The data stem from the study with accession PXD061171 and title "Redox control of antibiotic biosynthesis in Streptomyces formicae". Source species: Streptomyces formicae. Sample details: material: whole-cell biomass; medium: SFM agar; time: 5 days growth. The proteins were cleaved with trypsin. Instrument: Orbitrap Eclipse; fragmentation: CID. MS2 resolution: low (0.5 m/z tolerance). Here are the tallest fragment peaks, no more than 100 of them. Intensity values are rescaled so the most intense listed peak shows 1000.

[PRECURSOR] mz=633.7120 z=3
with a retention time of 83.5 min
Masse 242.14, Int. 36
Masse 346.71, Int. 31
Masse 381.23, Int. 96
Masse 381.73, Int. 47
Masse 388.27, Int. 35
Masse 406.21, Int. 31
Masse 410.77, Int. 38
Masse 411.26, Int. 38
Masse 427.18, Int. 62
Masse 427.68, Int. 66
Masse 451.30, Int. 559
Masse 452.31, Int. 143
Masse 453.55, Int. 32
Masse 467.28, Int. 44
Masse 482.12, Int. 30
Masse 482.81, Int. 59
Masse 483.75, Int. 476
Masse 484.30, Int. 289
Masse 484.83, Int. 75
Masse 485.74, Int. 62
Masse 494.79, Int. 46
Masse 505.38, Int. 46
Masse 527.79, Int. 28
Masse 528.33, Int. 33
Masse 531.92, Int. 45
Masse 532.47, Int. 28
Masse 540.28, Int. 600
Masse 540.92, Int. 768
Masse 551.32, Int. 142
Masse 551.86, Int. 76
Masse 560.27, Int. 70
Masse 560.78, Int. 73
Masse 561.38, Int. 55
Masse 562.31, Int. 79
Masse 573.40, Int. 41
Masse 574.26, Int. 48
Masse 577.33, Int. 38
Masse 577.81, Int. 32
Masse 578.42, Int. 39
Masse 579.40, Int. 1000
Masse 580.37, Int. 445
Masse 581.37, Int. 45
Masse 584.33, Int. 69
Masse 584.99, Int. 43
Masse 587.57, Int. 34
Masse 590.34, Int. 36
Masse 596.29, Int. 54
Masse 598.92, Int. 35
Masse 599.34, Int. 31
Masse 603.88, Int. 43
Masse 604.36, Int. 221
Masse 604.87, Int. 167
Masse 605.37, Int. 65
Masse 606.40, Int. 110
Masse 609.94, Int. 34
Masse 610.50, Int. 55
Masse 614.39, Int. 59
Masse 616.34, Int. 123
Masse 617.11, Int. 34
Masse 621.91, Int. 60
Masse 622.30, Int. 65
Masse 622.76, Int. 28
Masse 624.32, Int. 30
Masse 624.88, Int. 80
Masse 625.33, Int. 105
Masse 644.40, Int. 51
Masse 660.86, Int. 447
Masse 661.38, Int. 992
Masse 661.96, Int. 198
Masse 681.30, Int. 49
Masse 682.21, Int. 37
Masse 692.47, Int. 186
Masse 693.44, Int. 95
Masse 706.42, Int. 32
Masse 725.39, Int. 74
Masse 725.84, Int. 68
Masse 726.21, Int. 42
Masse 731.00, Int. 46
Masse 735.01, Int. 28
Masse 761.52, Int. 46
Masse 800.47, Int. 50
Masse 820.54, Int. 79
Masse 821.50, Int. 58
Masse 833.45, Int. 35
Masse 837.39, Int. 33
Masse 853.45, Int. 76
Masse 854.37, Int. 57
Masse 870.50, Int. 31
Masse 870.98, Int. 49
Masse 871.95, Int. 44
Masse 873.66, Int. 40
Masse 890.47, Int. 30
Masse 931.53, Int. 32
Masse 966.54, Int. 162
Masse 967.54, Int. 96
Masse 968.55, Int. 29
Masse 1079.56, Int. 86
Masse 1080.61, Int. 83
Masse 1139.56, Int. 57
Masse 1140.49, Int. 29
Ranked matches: {"(tmtpro)-SNAEFLLQIQK(tmtpro)": "99%"}
Modifications: a TMTpro tag on the N-terminus and a TMTpro tag on K11 | Theoretical neutral mass: 1898.1122 Da | Intensity explained: 44% | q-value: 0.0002 | From protein: Transcription termination factor Rho (rho, A0A291QGB5) | Neutral mass: 1898.114 Da | Order not fixed by the main ion series: S1-A3
Matched peaks:
y1 451.30
y1 isotope 452.31
y5++ 467.28
b6++ 483.75
b7++ 540.28
b3-NH3 560.27
b3 577.33
y2 579.40
y2 isotope 580.37
b8++ 604.36
b9++ 660.86
y3 692.47
y3 isotope 693.44
b4 706.42
y4 820.54
b5 853.45
b6 966.54
b6 isotope 967.54
b7 1079.56